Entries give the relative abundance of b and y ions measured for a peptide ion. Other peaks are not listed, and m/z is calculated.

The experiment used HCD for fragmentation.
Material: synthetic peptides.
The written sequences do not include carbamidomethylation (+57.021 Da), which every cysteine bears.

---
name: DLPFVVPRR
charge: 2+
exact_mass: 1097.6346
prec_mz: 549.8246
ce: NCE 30
mz_array: [175.119, 229.118, 313.708, 326.171, 428.273, 435.769, 473.239, 492.311, 527.341, 572.308, 626.410, 773.478, 870.531, 924.530]
intensity_array: [7, 3, 1, 3, 9, 100, 2, 66, 6, 2, 4, 3, 4, 1]
ann: ["y1", "b2", "y5^2", "b3", "y3", "y7^2", "b4", "y8^2", "y4", "b5", "y5", "y6", "y7", "b8"]

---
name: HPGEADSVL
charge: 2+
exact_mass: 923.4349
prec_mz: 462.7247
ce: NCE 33
mz_array: [132.102, 231.170, 235.119, 292.140, 304.127, 347.643, 421.183, 492.220, 607.247, 694.279, 793.348]
intensity_array: [100, 8, 78, 1, 2, 4, 11, 13, 33, 95, 24]
ann: ["y1", "y2", "b2", "b3", "b6^2", "b7^2", "b4", "b5", "b6", "b7", "b8"]

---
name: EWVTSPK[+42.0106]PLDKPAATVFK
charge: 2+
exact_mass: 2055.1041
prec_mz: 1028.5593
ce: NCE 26
mz_array: [147.113, 294.181, 316.129, 415.198, 603.277, 727.424, 733.424, 770.940, 821.464, 861.519, 870.436, 870.998, 964.038, 1186.683, 1453.841, 1540.873, 1641.921]
intensity_array: [5, 26, 31, 11, 8, 95, 27, 55, 80, 27, 11, 43, 23, 75, 100, 26, 33]
ann: ["y1", "y2", "b2", "b3", "b5", "y13^2", "y7", "y14^2", "y15^2", "y8", "b7", "y16^2", "y17^2", "y11", "y13", "y14", "y15"]

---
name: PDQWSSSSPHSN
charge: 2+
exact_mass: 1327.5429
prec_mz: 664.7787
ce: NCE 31
mz_array: [133.061, 213.087, 220.093, 341.146, 357.152, 454.204, 527.225, 541.237, 555.236, 558.739, 598.752, 614.257, 628.269, 715.301, 802.333, 972.406, 988.412, 1116.470, 1231.497]
intensity_array: [12, 44, 8, 100, 16, 59, 22, 27, 16, 5, 17, 14, 17, 37, 74, 5, 52, 8, 23]
ann: ["y1", "b2", "y2", "b3", "y3", "y4", "b4", "y5", "b10^2", "y10^2", "b11^2", "b5", "y6", "y7", "y8", "b9", "y9", "y10", "y11"]

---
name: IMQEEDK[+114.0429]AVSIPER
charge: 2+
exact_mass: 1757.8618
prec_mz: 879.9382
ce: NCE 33
mz_array: [175.119, 245.132, 304.162, 373.190, 401.214, 502.233, 507.291, 514.298, 601.330, 700.399, 746.303, 757.876, 771.436, 823.396, 988.440, 1013.574, 1059.478, 1128.601, 1257.643, 1386.686, 1514.745, 1645.785]
intensity_array: [15, 8, 2, 9, 100, 6, 2, 15, 66, 33, 4, 3, 45, 8, 3, 26, 3, 28, 27, 27, 10, 3]
ann: ["y1", "b2", "y2", "b3", "y3", "b4", "y8^2", "y4", "y5", "y6", "b6", "y12^2", "y7", "y13^2", "b7", "y8", "b8", "y9", "y10", "y11", "y12", "y13"]